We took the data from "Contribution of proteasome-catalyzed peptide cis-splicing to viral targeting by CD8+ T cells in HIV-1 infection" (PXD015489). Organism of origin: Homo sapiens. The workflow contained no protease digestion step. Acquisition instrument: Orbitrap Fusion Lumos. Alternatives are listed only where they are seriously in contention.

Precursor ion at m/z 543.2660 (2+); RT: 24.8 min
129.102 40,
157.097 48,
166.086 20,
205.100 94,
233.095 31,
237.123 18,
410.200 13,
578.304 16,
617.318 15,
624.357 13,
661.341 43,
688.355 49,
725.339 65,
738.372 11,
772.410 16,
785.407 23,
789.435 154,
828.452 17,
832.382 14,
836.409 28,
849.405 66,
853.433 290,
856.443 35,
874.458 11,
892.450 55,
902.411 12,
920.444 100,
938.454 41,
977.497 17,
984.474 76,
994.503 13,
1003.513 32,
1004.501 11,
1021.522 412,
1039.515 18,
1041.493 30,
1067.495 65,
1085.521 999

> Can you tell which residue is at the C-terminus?
Phenylalanine [F].

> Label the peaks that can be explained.
y1+ at 166.086; y2+ at 237.123; y5+ at 578.304; y6+ at 725.339; y7+ at 853.433; y8+ at 984.474; b2+ at 233.095; b7+ at 849.405; b8+ at 920.444; y6-CH4SO+ at 661.341; y7-CH4SO+ at 789.435; y7-NH3+ at 836.409; b7-CH4SO+ at 785.407; b7-NH3+ at 832.382; b8-CH4SO+ at 856.443; a2+ at 205.100; a8+ at 892.450; precursor+ at 1085.521

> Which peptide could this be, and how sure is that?
TMKM[Oxidation]RGQAF
Conf.: confident
Not ruled out: n/a

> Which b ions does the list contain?
b2, b7 and b8.

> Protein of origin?
U2 small nuclear ribonucleoprotein B'' (SNRPB2, P08579), residues 45 to 53.

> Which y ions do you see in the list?
y1, y2, y5, y6, y7 and y8.